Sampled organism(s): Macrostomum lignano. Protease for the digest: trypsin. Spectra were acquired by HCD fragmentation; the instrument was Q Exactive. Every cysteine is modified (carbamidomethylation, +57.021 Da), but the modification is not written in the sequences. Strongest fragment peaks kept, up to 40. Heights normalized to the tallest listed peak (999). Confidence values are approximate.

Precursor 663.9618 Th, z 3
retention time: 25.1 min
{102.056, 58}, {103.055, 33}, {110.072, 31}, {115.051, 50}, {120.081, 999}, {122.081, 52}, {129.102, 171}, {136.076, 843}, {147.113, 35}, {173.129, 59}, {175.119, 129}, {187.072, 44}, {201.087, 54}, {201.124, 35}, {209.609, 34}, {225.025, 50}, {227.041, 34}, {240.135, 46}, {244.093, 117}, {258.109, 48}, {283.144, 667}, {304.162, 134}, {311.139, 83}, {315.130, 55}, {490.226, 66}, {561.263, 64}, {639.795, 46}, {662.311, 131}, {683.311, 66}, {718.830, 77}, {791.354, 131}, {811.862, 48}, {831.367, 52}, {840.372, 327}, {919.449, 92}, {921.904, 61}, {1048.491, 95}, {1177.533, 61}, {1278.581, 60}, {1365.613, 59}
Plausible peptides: {"FYGGEASTEEKETAGEER": "firm, 99%"}
Calculated mass: 1988.8599 Da | Error: +1.8 ppm | Intensity explained: 89% | Cleavages seen: 15 of 17 | Residues the ladder does not order: G4-E5, G15-E16
Annotation:
175.119	y1
304.162	y2
490.226	y4
561.263	y5
662.311	y6
791.354	y7
919.449	y8
1048.491	y9
1177.533	y10
1278.581	y11
639.795	y11++
1365.613	y12
683.311	y12++
718.830	y13++
811.862	y15++
840.372	y16++
921.904	y17++
311.139	b2
831.367	y16-H2O++
283.144	a2
115.051	internal GG
187.072	internal GE
201.087	internal EA
244.093	internal GGE
258.109	internal GEA
315.130	internal GGEA
102.056	imm. E
120.081	imm. F
136.076	imm. Y